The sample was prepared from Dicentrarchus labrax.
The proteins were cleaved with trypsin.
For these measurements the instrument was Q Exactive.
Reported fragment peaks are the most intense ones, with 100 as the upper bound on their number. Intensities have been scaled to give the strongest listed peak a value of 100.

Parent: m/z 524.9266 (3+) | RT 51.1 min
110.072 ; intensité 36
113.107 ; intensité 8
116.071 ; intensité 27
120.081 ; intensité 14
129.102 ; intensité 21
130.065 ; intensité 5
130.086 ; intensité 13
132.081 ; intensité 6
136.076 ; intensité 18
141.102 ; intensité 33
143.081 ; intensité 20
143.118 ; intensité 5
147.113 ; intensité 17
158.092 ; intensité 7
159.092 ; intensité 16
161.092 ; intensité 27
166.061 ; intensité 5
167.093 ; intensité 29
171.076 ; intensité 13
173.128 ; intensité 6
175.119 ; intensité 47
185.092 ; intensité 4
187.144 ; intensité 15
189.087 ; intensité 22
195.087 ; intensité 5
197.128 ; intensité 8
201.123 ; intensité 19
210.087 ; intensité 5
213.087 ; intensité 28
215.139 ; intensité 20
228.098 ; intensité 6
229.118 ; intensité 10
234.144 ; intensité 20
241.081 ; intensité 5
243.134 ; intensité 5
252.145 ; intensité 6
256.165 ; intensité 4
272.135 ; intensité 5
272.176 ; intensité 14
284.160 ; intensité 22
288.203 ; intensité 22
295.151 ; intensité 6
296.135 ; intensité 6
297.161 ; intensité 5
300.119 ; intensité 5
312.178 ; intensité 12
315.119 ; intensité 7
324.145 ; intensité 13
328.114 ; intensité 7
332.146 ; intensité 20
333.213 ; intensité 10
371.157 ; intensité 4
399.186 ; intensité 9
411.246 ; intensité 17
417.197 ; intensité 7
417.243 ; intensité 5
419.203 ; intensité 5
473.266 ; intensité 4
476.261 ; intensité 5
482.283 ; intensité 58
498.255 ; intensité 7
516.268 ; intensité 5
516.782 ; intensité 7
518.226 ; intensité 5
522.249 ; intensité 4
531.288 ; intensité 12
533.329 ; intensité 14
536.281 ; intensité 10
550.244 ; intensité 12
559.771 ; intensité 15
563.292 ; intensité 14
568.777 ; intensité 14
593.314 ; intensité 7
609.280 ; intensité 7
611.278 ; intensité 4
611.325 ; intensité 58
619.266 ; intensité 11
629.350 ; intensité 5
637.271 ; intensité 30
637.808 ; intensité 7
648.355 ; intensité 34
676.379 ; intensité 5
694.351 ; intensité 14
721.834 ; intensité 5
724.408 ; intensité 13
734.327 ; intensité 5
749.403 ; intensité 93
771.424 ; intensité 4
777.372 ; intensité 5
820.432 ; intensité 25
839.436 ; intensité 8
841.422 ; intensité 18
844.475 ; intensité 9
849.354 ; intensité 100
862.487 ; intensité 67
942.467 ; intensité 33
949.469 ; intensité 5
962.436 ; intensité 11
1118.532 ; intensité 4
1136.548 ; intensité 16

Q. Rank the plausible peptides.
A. DRFMSPDIEAVHR
Estimated confidence: firm, 99%
Not ruled out: none

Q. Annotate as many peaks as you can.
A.
mz,ion
175.119,y1 +R
312.178,y2 +H
411.246,y3 +V
482.283,y4 +A
611.325,y5 +E
724.408,y6 +I
839.436,y7 +D
272.135,b2 +DR
419.203,b3 +F
550.244,b4 +M
637.271,b5 +S
734.327,b6 +P
849.354,b7 +D
962.436,b8 +I
158.092,y1-NH3
295.151,y2-NH3
593.314,y5-H2O
297.161,y5-H2O(2+)
1136.548,y10-H2O
568.777,y10-H2O(2+)
619.266,b5-H2O
522.249,a4
609.280,a5
300.119,SPD internal
110.072,imm. H
120.081,imm. F
Likely co-fragmented peptide: STLTDSLVSK [z=2] - y1 147.113, b2 189.087, y2 234.144, y3 333.213, y5 533.329, y6 648.355, y7 749.403, y8 862.487